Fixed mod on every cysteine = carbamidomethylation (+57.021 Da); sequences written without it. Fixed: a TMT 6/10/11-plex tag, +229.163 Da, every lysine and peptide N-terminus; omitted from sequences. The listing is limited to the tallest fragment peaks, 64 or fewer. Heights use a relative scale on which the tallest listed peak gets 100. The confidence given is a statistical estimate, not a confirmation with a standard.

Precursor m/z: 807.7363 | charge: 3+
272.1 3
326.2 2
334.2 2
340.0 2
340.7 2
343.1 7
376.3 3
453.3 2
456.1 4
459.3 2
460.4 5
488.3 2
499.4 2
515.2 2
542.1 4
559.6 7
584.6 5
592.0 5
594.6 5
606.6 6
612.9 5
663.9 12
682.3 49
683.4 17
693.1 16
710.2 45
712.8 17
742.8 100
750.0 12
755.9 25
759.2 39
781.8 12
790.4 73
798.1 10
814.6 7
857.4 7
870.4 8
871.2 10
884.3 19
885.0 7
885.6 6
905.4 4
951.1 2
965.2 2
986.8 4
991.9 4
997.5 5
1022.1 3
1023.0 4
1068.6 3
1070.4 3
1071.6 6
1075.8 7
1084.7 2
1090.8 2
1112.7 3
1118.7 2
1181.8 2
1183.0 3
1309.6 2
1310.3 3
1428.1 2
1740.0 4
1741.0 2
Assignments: 272.1 = y2 +PR; 343.1 = y3 +A; 456.1 = y4 +L; 682.3 = y6 +PE; 884.3 = y8 +AM; 997.5 = y9 +I; 499.4 = y9²⁺; 1112.7 = y10 +D; 460.4 = b2 +MV; 857.4 = b5 +VS[Phospho]M; 1068.6 = b7 +PN; 1309.6 = b9 +LQ; 712.8 = b10²⁺ +D; 326.2 = y3-NH3; 1022.1 = y18-H2O²⁺; 759.2 = b5-H3PO4; 606.6 = b9-H3PO4²⁺; 663.9 = b10-H3PO4²⁺; 755.9 = b12-H3PO4²⁺; 870.4 = b13²⁺ or b14-H3PO4²⁺; 683.4 = y6 13C
Interpretation: MVVS[Phospho]MPNLQDIAMPELAPR, probability 99%
Modifications: phosphorylation on S4
Molecular formula: C99[13C]4H175N25[15N]O32PS3
Calculated monoisotopic mass: 2420.1870 Da
Share of listed intensity explained: 37%
Precursor neutral mass: 2420.187 Da

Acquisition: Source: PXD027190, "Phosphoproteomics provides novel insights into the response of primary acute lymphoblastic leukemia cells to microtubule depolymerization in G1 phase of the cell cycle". In terms of species, the sample is from Homo sapiens. Recorded for this sample: strain: ALL-5 primary acute lymphoblastic leukemia cells; material: cells (G1 phase, elutriated); health: acute lymphoblastic leukemia; medium: Iscove's Modified Dulbecco's Medium with supplements; extract: phosphopeptide enriched (TiO2 and Fe-NTA). Proteins were proteolysed with trypsin. Data were collected on Orbitrap Fusion Lumos. MS2 resolution: low (0.5 m/z tolerance).